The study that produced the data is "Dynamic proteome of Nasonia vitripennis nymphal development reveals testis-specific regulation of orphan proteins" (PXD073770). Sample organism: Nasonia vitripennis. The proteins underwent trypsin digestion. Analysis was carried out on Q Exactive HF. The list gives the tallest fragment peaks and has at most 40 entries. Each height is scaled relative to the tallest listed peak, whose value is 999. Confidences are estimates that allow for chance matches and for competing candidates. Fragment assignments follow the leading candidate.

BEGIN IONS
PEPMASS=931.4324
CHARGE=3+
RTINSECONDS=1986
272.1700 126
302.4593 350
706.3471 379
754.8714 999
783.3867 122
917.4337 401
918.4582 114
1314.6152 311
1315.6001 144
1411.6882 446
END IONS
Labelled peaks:
ion	m/z
y2 +PR	272.1700
y8	917.4337
y12	1314.6152
y13 +P	1411.6882
y13++	706.3471
y14++ +P	754.8714
y15++ +G	783.3867
y18++ +QAA	918.4582
Peptide: ALGQNDQDDQAAGPPPSNVSNTQSQPR
ID confidence: strong, 90%
Elemental formula: C112H178N38O46
Calculated mass: 2791.2757 Da
Mass error: -0.1 ppm
Bonds covered: 7 of 26
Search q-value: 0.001
Protein match: COP9 signalosome complex subunit 3 (100121410, A0A7M7GA42)
Organism: Nasonia vitripennis
Precursor neutral mass: 2791.275 Da